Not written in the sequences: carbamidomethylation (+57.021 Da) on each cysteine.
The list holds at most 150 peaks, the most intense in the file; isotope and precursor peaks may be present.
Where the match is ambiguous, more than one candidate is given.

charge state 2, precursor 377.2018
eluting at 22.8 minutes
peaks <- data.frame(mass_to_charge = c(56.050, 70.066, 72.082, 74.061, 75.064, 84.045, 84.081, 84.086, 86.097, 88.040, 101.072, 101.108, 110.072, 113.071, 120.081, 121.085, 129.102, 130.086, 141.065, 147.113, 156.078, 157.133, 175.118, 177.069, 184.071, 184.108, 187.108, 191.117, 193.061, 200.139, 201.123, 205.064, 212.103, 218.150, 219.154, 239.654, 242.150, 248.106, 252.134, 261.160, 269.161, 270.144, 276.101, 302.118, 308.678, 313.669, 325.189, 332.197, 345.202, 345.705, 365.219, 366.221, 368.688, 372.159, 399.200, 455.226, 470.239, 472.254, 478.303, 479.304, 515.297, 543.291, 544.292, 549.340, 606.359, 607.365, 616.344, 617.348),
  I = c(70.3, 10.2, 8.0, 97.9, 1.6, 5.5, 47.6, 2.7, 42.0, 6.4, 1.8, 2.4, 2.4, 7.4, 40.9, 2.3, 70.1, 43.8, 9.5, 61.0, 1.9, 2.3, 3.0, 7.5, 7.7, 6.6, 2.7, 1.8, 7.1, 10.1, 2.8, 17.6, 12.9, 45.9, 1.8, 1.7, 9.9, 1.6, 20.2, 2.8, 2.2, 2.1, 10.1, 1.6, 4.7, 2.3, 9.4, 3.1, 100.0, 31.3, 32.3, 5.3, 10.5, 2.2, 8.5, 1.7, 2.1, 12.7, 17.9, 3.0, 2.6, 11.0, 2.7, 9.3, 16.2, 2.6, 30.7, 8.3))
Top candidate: M[Oxidation]GALFAK [99%]
Elemental formula: C34H56N8O9S
Error: -0.1 ppm
Bond coverage: 6 of 6
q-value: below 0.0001
Source protein: Nonspecific lipid-transfer protein (CCNA_02337, A0A0H3CBU0)
Species: Caulobacter vibrioides
Fragment ions: 84.081 -> immonium K-NH3; 86.097 -> immonium L/I; 101.108 -> immonium K; 120.081 -> immonium F; 121.085 -> immonium F 13C; 129.102 -> y1-H2O; 130.086 -> y1-NH3; 141.065 -> b2-CH4SO; 147.113 -> y1; 177.069 -> a2; 200.139 -> y2-H2O; 201.123 -> y2-NH3; 205.064 -> b2; 212.103 -> b3-CH4SO; 218.150 -> y2; 219.154 -> y2 13C; 239.654 -> y4(2+); 242.150 -> GAL internal; 248.106 -> a3; 276.101 -> b3; 325.189 -> b4-CH4SO; 332.197 -> ALF internal; 345.202 -> p-CH4SO(2+); 345.705 -> p-CH4SO(2+) 13C; 365.219 -> y3; 366.221 -> y3 13C; 368.688 -> p-NH3(2+); 472.254 -> b5-CH4SO; 478.303 -> y4; 479.304 -> y4 13C; 543.291 -> b6-CH4SO; 544.292 -> b6-CH4SO 13C; 549.340 -> y5; 606.359 -> y6; 607.365 -> y6 13C

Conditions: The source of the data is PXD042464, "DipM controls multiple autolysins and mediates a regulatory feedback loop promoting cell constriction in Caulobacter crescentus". Sample species: Caulobacter vibrioides. Sample details: strain: NA1000 derivative; material: cells; extract: anti-FLAG co-immunoprecipitation after formaldehyde crosslinking. Proteolytic enzyme: trypsin. Instrument and fragmentation method: Q Exactive Plus, HCD.